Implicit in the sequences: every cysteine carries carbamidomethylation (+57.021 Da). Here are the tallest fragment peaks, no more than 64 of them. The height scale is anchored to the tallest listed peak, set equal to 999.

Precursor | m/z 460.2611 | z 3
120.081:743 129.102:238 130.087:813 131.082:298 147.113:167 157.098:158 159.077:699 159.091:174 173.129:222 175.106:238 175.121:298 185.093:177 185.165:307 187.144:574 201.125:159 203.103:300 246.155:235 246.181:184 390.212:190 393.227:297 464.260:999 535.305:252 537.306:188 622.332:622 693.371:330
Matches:
#1 TTVTLGLASAAFAR	very strong, 99%
Precursor error: -0.1 ppm
Backbone bonds with an ion: 8 of 13
Order not fixed by the main ion series: V3-L7
Peaks accounted for: [(120.08, "imm F"), (131.08, "AS-CO internal"), (159.08, "AS internal"), (173.13, "TV-CO internal"), (175.11, "a2"), (175.12, "y1"), (185.09, "b2-H2O"), (201.13, "TV internal"), (203.10, "b2"), (246.16, "y2"), (393.23, "y3"), (464.26, "y4"), (535.31, "y5"), (622.33, "y6"), (693.37, "y7")]

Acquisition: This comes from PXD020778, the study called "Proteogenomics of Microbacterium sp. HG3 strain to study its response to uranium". Organism of origin: Microbacterium sp. Sample conditions: strain: HG3. The proteins had been digested by trypsin. What were the spectra measured on? Q Exactive HF.